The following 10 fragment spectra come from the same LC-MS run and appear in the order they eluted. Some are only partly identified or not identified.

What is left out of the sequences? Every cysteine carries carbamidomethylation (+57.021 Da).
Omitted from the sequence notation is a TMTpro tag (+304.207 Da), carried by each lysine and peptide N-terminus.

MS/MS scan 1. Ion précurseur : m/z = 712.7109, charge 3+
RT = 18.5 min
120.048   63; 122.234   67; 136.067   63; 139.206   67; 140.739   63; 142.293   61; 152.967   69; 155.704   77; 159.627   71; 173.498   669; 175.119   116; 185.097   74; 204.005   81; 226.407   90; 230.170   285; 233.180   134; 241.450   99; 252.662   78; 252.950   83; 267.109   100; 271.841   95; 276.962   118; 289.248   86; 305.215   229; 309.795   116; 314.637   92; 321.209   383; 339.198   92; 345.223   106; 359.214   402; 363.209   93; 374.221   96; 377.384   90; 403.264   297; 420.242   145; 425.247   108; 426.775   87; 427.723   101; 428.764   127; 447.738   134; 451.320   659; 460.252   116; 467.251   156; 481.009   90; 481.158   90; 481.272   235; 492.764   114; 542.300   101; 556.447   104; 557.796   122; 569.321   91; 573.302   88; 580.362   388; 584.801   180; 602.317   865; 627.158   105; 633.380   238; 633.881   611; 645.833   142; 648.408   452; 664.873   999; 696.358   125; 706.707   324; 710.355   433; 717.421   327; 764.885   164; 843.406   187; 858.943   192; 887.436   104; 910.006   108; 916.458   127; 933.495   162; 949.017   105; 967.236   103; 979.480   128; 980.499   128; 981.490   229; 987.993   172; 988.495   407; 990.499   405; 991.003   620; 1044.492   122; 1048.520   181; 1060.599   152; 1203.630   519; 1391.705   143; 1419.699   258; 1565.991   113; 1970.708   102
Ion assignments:
m/z 451.320: y1 +K
m/z 580.362: y2 +E
m/z 717.421: y3 +H
m/z 359.214: y3 2+
m/z 933.495: y5 +SE
m/z 467.251: y5 2+
m/z 1048.520: y6 +D
m/z 858.943: y12 2+
m/z 420.242: b1 +D
m/z 1203.630: b8
m/z 602.317: b8 2+
m/z 645.833: b9 2+ +S
m/z 1419.699: b10 +E
m/z 710.355: b10 2+
m/z 843.406: b12 2+ +HE
m/z 1391.705: a10
m/z 706.707: parent-H2O 3+
m/z 305.215: tag ion
Possible identities:
  DREVNAVDSEHEK [85%]
Modified residues: only the fixed ones | Calculated monoisotopic mass: 2135.1104 Da | Intensity explained: 33%

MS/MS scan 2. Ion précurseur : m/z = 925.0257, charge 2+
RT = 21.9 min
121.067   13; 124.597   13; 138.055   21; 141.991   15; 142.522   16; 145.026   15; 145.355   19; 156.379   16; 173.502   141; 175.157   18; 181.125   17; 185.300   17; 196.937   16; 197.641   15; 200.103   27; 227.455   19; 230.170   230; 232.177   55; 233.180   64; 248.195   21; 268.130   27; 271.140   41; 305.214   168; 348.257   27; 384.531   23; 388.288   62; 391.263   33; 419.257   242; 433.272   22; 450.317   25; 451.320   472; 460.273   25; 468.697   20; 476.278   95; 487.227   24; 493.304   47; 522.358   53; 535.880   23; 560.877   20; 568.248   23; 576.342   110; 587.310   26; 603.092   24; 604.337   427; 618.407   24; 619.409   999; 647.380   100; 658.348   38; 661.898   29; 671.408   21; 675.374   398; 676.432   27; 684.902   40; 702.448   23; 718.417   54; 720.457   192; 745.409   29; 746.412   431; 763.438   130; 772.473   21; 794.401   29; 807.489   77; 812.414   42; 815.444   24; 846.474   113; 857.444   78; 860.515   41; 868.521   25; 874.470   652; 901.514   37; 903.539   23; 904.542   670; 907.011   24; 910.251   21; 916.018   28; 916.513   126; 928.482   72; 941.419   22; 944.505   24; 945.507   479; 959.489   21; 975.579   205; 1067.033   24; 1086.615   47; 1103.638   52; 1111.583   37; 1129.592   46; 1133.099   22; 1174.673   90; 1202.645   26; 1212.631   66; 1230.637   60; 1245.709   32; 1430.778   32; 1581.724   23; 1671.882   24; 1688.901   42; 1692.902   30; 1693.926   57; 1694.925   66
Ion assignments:
m/z 451.320: y1 +K
m/z 522.358: y2 +A
m/z 619.409: y3 +P
m/z 720.457: y4 +T
m/z 807.489: y5 +S
m/z 904.542: y6 +P
m/z 975.579: y7 +A
m/z 1103.638: y8 +Q
m/z 1174.673: y9 +A
m/z 1245.709: y10 +A
m/z 419.257: b1 +N
m/z 476.278: b2 +G
m/z 604.337: b3 +Q
m/z 675.374: b4 +A
m/z 746.412: b5 +A
m/z 874.470: b6 +Q
m/z 945.507: b7 +A
m/z 1129.592: b9 +PS
m/z 1230.637: b10 +T
m/z 702.448: y4-H2O
m/z 1086.615: y8-NH3
m/z 587.310: b3-NH3
m/z 658.348: b4-NH3
m/z 857.444: b6-NH3
m/z 928.482: b7-NH3
m/z 1111.583: b9-H2O
m/z 1212.631: b10-H2O
m/z 391.263: a1
m/z 576.342: a3
m/z 647.380: a4
m/z 718.417: a5
m/z 846.474: a6
m/z 1202.645: a10
m/z 916.018: parent-H2O 2+
m/z 916.513: parent-NH3 2+
m/z 200.103: int(QA)
m/z 271.140: int(QAA)
m/z 305.214: tag ion
Possible identities:
  NGQAAQAPSTPAK [99%]
Modified residues: only the fixed ones | Calculated monoisotopic mass: 1848.0351 Da | Intensity explained: 77%

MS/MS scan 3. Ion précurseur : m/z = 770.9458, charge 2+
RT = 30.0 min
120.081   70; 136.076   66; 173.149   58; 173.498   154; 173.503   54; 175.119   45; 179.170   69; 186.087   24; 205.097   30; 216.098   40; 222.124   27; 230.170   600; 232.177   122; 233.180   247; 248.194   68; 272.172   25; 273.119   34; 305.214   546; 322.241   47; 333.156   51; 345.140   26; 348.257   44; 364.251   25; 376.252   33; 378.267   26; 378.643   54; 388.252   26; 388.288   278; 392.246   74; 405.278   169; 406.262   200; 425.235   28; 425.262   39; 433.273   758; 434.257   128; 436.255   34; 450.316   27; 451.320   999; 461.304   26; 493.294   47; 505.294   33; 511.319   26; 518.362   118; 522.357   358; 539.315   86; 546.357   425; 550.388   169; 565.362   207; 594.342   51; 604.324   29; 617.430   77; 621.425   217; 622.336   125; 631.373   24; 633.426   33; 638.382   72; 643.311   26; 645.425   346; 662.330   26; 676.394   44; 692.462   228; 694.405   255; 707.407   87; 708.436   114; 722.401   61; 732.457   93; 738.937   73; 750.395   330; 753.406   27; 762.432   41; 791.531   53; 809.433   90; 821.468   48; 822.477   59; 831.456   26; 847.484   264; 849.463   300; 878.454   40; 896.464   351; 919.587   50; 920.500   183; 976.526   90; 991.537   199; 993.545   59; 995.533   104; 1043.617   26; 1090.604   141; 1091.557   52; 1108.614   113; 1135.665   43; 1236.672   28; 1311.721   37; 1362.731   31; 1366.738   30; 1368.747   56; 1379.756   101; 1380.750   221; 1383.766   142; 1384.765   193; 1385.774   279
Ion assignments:
m/z 451.320: y1 +K
m/z 565.362: y2 +N
m/z 694.405: y3 +E
m/z 809.433: y4 +D
m/z 896.464: y5 +S
m/z 995.533: y6 +V
m/z 1108.614: y7 +L
m/z 433.273: b1 +Q
m/z 546.357: b2 +L
m/z 645.425: b3 +V
m/z 732.457: b4 +S
m/z 847.484: b5 +D
m/z 976.526: b6 +E
m/z 676.394: y3-H2O
m/z 878.454: y5-H2O
m/z 1090.604: y7-H2O
m/z 405.278: a1
m/z 518.362: a2
m/z 617.430: a3
m/z 762.432: parent-NH3 2+
m/z 305.214: tag ion
Possible identities:
  QLVSDENK [99%]
Modified residues: only the fixed ones | Calculated monoisotopic mass: 1539.8754 Da | Intensity explained: 42%

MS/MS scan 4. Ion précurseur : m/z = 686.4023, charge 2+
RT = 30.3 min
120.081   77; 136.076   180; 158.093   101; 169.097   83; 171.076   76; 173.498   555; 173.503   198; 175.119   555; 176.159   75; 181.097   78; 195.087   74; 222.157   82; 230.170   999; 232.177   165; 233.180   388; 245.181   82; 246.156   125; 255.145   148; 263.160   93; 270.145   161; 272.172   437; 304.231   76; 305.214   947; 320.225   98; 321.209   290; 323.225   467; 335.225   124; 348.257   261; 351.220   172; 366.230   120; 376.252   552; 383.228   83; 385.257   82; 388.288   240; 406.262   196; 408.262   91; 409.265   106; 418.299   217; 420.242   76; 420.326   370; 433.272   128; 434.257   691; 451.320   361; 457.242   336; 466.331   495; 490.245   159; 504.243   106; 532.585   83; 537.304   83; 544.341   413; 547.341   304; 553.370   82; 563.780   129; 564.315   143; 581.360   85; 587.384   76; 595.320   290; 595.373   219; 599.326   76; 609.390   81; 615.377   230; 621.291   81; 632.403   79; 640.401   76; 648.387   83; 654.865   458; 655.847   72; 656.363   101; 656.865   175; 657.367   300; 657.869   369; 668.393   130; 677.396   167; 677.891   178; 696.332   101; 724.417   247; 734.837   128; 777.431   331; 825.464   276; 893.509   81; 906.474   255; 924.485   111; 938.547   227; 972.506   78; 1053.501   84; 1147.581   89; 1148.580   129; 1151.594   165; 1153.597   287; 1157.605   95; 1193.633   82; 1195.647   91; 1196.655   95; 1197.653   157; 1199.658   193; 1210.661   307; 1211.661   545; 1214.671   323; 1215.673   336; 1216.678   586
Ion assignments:
m/z 451.320: y1 +K
m/z 609.390: y3 +TG
m/z 724.417: y4 +D
m/z 825.464: y5 +T
m/z 938.547: y6 +L
m/z 434.257: b1 +E
m/z 547.341: b2 +L
m/z 648.387: b3 +T
m/z 406.262: a1
m/z 677.396: parent-H2O 2+
m/z 677.891: parent-NH3 2+
m/z 305.214: tag ion
Possible identities:
  ELTDTGK [50%]

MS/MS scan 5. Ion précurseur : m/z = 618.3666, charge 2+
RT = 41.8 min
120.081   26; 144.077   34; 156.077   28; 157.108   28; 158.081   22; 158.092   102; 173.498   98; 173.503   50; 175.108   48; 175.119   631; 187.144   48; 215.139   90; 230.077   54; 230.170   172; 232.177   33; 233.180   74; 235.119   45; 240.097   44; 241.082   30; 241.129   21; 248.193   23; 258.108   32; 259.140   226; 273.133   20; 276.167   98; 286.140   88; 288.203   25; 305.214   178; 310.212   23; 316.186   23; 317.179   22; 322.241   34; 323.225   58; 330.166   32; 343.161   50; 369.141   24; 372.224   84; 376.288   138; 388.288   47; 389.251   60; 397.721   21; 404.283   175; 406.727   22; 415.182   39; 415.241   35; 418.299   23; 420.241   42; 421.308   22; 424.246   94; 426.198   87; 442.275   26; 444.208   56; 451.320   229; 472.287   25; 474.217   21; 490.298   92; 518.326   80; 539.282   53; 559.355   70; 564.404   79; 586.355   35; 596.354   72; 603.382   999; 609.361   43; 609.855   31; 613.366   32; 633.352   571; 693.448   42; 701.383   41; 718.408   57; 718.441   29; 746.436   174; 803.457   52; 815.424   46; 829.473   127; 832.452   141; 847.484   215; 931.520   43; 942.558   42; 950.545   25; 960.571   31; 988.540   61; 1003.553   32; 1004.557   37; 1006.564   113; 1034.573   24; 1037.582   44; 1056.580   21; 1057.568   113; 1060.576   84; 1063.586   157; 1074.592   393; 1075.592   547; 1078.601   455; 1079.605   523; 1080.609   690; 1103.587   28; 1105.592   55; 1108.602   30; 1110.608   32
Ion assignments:
m/z 175.119: y1 +R
m/z 276.167: y2 +T
m/z 389.251: y3 +L
m/z 490.298: y4 +T
m/z 603.382: y5 +I
m/z 718.408: y6 +D
m/z 518.326: b2 +NV
m/z 633.352: b3 +D
m/z 746.436: b4 +I
m/z 847.484: b5 +T
m/z 960.571: b6 +L
m/z 157.108: y1-H2O
m/z 158.092: y1-NH3
m/z 259.140: y2-NH3
m/z 372.224: y3-NH3
m/z 472.287: y4-H2O
m/z 586.355: y5-NH3
m/z 701.383: y6-NH3
m/z 829.473: b5-H2O
m/z 942.558: b6-H2O
m/z 718.441: a4
m/z 609.361: parent-H2O 2+
m/z 609.855: parent-NH3 2+
m/z 316.186: int(TLT)
m/z 330.166: int(DIT)
m/z 305.214: tag ion
Possible identities:
  NVDITLTR [65%]
  VNIDTLTR [10%]

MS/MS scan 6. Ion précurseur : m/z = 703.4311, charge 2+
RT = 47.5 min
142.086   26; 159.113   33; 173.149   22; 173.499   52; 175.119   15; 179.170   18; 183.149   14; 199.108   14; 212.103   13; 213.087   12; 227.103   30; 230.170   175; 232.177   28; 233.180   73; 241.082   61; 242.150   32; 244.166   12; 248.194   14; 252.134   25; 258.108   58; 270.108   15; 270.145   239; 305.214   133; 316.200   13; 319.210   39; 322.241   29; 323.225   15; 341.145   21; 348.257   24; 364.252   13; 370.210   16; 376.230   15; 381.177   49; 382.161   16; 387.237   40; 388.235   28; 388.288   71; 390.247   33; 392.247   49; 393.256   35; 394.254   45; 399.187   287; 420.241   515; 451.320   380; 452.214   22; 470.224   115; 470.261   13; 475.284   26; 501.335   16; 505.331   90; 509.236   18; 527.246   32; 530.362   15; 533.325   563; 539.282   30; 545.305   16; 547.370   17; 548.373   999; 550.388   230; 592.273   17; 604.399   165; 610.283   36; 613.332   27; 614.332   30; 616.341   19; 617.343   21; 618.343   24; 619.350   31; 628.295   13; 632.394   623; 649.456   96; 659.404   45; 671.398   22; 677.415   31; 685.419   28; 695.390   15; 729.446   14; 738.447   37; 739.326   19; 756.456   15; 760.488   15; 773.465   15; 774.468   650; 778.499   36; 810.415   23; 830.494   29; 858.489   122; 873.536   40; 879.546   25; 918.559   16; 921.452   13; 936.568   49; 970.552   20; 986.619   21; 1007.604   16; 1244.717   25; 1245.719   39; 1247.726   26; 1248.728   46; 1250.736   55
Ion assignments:
m/z 451.320: y1 +K
m/z 548.373: y2 +P
m/z 677.415: y3 +E
m/z 774.468: y4 +P
m/z 873.536: y5 +V
m/z 533.325: b2 +LD
m/z 632.394: b3 +V
m/z 729.446: b4 +P
m/z 858.489: b5 +E
m/z 530.362: y2-H2O
m/z 659.404: y3-H2O
m/z 756.456: y4-H2O
m/z 970.552: y6-H2O
m/z 505.331: a2
m/z 604.399: a3
m/z 830.494: a5
m/z 199.108: int(PE-CO)
m/z 227.103: int(PE)
m/z 305.214: tag ion
Possible identities:
  LDVPEPK [60%]
  DLVPEPK [5%]
These differ by one swap of neighbours.

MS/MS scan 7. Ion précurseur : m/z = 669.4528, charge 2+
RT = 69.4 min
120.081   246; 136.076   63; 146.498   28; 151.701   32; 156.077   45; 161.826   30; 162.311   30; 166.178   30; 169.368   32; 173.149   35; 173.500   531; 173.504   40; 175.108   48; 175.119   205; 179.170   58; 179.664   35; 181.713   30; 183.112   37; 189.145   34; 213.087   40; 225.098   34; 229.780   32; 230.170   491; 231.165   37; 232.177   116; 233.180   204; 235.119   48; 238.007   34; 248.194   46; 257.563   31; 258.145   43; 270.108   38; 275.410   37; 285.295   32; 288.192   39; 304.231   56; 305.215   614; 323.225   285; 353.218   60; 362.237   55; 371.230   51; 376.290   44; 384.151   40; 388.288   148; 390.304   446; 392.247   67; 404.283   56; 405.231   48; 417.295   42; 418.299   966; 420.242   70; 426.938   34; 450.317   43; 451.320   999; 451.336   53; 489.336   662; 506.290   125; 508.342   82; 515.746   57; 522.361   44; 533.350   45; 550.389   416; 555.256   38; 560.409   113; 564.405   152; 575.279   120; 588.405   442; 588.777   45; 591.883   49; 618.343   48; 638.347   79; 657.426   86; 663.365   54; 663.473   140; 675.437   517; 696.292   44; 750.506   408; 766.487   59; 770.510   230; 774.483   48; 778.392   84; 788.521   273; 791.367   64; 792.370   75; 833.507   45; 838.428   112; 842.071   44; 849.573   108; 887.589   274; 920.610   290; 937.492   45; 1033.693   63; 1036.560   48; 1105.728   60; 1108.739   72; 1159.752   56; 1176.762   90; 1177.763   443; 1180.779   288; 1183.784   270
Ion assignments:
m/z 451.320: y1 +K
m/z 550.389: y2 +V
m/z 663.473: y3 +L
m/z 750.506: y4 +S
m/z 849.573: y5 +V
m/z 920.610: y6 +A
m/z 418.299: b1 +I
m/z 489.336: b2 +A
m/z 588.405: b3 +V
m/z 675.437: b4 +S
m/z 788.521: b5 +L
m/z 887.589: b6 +V
m/z 657.426: b4-H2O
m/z 770.510: b5-H2O
m/z 390.304: a1
m/z 560.409: a3
m/z 258.145: int(AVS)
m/z 371.230: int(AVSL)
m/z 305.215: tag ion
Possible identities:
  IAVSLVK [65%]
  IAVSIVK [10%]
  LAVSLVK [10%]
I/L variants: identical fragment masses.
Probably mixed in: DFAAEVVHPGDLK/3 at m/z 669.38, with y2 564.405, b3 638.347, y5 833.507, b5 838.428, b6 937.492, b7 1036.560

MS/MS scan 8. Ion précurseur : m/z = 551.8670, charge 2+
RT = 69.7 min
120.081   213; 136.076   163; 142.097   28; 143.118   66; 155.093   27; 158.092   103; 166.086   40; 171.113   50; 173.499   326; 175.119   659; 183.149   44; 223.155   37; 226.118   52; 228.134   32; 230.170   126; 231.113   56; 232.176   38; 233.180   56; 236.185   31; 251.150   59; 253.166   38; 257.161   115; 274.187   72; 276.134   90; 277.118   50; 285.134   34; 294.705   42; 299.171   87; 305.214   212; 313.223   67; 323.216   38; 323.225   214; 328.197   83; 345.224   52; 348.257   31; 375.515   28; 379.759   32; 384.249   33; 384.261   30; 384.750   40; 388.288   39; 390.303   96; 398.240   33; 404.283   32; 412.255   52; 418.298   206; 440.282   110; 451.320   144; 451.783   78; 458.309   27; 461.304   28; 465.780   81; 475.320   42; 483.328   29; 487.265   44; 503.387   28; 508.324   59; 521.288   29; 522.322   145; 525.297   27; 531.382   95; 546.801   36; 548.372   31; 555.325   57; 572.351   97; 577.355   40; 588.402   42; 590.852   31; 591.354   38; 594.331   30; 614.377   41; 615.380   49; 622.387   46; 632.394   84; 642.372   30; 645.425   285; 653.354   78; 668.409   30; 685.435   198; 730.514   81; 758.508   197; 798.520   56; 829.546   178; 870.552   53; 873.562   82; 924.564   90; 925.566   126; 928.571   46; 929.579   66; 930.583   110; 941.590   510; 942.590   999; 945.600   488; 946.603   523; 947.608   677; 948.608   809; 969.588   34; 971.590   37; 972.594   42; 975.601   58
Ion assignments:
m/z 175.119: y1 +R
m/z 274.187: y2 +V
m/z 345.224: y3 +A
m/z 458.309: y4 +L
m/z 572.351: y6 +GG
m/z 685.435: y7 +L
m/z 418.298: b1 +L
m/z 531.382: b2 +L
m/z 588.402: b3 +G
m/z 645.425: b4 +G
m/z 758.508: b5 +L
m/z 829.546: b6 +A
m/z 158.092: y1-NH3
m/z 257.161: y2-NH3
m/z 328.197: y3-NH3
m/z 555.325: y6-NH3
m/z 668.409: y7-NH3
m/z 390.303: a1
m/z 503.387: a2
m/z 730.514: a5
m/z 228.134: int(LGG)
m/z 299.171: int(GGLA)
m/z 305.214: tag ion
Possible identities:
  LLGGLAVR [95%]
Modified residues: only the fixed ones | Calculated monoisotopic mass: 1101.7195 Da | Intensity explained: 26%

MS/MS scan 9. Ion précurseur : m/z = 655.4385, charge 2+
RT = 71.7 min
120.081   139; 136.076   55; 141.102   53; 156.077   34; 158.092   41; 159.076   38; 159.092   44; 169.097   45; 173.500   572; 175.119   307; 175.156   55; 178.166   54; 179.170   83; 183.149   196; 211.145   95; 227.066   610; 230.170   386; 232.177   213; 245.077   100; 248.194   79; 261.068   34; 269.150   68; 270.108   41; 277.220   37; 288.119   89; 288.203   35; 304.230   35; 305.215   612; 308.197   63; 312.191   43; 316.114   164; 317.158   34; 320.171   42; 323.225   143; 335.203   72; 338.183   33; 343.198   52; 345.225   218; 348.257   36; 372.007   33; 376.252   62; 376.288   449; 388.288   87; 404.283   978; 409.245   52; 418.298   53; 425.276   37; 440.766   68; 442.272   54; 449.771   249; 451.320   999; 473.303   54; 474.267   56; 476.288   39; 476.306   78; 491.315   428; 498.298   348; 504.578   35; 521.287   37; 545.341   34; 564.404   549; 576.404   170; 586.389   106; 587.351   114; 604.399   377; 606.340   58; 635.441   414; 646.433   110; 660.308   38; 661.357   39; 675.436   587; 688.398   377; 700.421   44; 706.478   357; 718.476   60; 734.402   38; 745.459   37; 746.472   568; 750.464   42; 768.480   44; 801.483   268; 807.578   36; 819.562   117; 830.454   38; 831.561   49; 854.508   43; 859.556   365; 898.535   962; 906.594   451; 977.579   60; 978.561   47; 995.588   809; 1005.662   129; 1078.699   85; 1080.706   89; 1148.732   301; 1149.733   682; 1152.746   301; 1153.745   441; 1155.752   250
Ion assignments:
m/z 451.320: y1 +K
m/z 564.404: y2 +L
m/z 635.441: y3 +A
m/z 706.478: y4 +A
m/z 819.562: y5 +L
m/z 906.594: y6 +S
m/z 404.283: b1 +V
m/z 491.315: b2 +S
m/z 604.399: b3 +L
m/z 675.436: b4 +A
m/z 746.472: b5 +A
m/z 859.556: b6 +L
m/z 473.303: b2-H2O
m/z 586.389: b3-H2O
m/z 376.288: a1
m/z 576.404: a3
m/z 718.476: a5
m/z 831.561: a6
m/z 646.433: parent-H2O 2+
m/z 343.198: int(SLAA)
m/z 305.215: tag ion
Possible identities:
  VSLAALK [75%]
  VSLAAIK [10%]
I/L variants: identical fragment masses.

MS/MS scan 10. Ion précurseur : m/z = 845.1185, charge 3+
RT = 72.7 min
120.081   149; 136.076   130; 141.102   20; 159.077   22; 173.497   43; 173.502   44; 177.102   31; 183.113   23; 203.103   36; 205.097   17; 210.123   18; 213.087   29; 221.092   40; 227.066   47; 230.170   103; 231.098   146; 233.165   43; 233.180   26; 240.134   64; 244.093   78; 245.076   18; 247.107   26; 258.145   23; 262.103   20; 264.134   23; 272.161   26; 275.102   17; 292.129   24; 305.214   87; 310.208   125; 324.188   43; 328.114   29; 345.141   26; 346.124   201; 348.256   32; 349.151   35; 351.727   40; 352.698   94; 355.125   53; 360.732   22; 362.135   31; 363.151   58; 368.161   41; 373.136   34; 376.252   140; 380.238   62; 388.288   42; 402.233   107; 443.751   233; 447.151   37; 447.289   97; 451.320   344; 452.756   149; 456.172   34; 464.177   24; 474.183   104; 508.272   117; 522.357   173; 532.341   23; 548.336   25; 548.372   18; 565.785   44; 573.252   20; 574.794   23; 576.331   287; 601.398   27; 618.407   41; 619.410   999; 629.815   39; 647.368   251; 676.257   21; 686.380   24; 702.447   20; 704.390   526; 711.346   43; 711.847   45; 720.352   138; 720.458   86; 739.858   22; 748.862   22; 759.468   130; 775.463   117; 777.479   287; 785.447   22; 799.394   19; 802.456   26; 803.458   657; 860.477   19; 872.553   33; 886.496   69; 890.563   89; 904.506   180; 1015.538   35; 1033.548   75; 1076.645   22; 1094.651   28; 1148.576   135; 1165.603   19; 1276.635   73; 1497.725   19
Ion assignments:
m/z 451.320: y1 +K
m/z 522.357: y2 +A
m/z 619.410: y3 +P
m/z 310.208: y3 2+
m/z 720.458: y4 +T
m/z 360.732: y4 2+
m/z 777.479: y5 +G
m/z 890.563: y6 +L
m/z 1094.651: y8 +GF
m/z 376.252: b1 +A
m/z 447.289: b2 +A
m/z 576.331: b3 +E
m/z 647.368: b4 +A
m/z 704.390: b5 +G
m/z 803.458: b6 +V
m/z 904.506: b7 +T
m/z 1033.548: b8 +E
m/z 1148.576: b9 +D
m/z 1276.635: b10 +Q
m/z 601.398: y3-H2O
m/z 702.447: y4-H2O
m/z 351.727: y4-H2O 2+
m/z 759.468: y5-H2O
m/z 380.238: y5-H2O 2+
m/z 872.553: y6-H2O
m/z 1076.645: y8-H2O
m/z 686.380: b5-H2O
m/z 785.447: b6-H2O
m/z 886.496: b7-H2O
m/z 1015.538: b8-H2O
m/z 348.256: a1
m/z 548.336: a3
m/z 775.463: a6
m/z 159.077: int(GT)
m/z 177.102: int(GF-CO)
m/z 203.103: int(TE-CO)
m/z 205.097: int(GF)
m/z 213.087: int(TE-H2O)
m/z 221.092: int(YG)
m/z 227.066: int(ED-H2O)
m/z 231.098: int(TE)
m/z 240.134: int(GVT-H2O)
m/z 244.093: int(DQ)
m/z 245.076: int(ED)
m/z 258.145: int(GVT)
m/z 264.134: int(QY-CO)
m/z 272.161: int(LGT)
m/z 292.129: int(QY)
m/z 328.114: int(TED-H2O)
m/z 346.124: int(TED)
m/z 349.151: int(QYG)
m/z 355.125: int(EDQ-H2O)
m/z 368.161: int(YGF)
m/z 373.136: int(EDQ)
m/z 464.177: int(DQYG)
m/z 474.183: int(TEDQ)
m/z 120.081: immonium F
m/z 136.076: immonium Y
m/z 305.214: tag ion
Possible identities:
  AAEAGVTEDQYGFLGTPAK [99%]
Modified residues: only the fixed ones | Calculated monoisotopic mass: 2532.3357 Da | Intensity explained: 78%

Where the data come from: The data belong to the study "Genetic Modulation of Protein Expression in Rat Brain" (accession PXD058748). The biological material was derived from Rattus norvegicus. Recorded for this sample: material: whole brain. Digested with trypsin. Measured on Orbitrap Fusion (HCD).